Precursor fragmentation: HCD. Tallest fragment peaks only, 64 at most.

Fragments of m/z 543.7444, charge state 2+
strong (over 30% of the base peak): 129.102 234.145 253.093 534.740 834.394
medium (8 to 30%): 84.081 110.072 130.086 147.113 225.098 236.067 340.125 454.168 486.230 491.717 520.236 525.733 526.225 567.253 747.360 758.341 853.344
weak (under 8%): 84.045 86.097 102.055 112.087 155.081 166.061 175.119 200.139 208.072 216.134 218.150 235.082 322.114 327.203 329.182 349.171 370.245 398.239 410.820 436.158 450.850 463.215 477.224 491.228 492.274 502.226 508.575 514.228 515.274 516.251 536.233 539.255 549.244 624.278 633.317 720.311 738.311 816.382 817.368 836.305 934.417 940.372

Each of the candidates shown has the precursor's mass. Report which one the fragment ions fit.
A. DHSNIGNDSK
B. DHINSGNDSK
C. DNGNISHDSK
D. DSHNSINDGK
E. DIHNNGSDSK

Candidate A, DHSNIGNDSK. Count of matched b and y ions: 17 for A, 13 for B, 8 for C, 7 for D and 7 for E.

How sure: very strong
Peak labels:
84.081,Imm-K-17
86.097,Imm-L/I
110.072,Imm-H
129.102,y1-18
130.086,y1-17
147.113,y1
216.134,y2-18
225.098,a2
234.145,y2
235.082,b2-18
253.093,b2
322.114,b3-18
340.125,b3
349.171,y3
436.158,b4-18
454.168,b4
463.215,y4
477.224,y9-18^2
486.230,y9^2
502.226,y5-18
520.236,y5
534.740,p-18^2
539.255,a5
549.244,b5-18
567.253,b5
624.278,b6
633.317,y6
720.311,b7-18
738.311,b7
747.360,y7
816.382,y8-18
817.368,y8-17
834.394,y8
853.344,b8
940.372,b9